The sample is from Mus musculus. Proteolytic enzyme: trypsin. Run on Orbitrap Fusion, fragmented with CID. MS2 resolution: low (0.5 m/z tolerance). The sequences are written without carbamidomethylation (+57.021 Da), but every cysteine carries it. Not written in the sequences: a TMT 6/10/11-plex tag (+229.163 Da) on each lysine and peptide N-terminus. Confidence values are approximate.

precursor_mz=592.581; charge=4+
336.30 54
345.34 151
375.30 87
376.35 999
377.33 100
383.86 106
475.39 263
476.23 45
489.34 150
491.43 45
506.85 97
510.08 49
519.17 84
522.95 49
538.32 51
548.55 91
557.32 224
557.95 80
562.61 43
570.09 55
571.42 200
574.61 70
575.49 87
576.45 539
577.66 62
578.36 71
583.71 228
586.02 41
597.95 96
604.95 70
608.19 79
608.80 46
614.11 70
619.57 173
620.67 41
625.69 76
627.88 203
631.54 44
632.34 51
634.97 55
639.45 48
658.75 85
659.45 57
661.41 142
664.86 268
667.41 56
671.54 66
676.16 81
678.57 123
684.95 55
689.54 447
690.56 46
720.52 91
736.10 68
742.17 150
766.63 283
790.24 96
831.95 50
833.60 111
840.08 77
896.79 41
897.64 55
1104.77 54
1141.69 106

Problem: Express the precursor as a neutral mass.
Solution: 2366.295 Da, the result of (m/z minus 1.00728) times 4.

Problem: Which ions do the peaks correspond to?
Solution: 345.34 = y4^2+, 376.35 = y1, 377.33 = y1 isotope, 383.86 = b4^2+, 475.39 = y2, 476.23 = y2 isotope, 506.85 = b6^2+, 548.55 = y8-H2O^2+, 557.32 = y8^2+, 571.42 = b7^2+, 576.45 = y3, 614.11 = y9^2+, 627.88 = b8^2+, 671.54 = y4-H2O, 678.57 = y10^2+, 684.95 = b9^2+, 689.54 = y4, 690.56 = y4 isotope, 736.10 = y11^2+, 742.17 = b10^2+, 766.63 = b4, 840.08 = b12^2+, 897.64 = b5, 1141.69 = b7

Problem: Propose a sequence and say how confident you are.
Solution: {"ILYM(+15.99)MDEINNPVLTVK": "85%", "ILYMM(+15.99)DEINNPVLTVK": "10%"}
The fragments leave the site open.

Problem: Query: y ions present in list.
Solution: y1, y2, y3, y4, y8, y9, y10 and y11.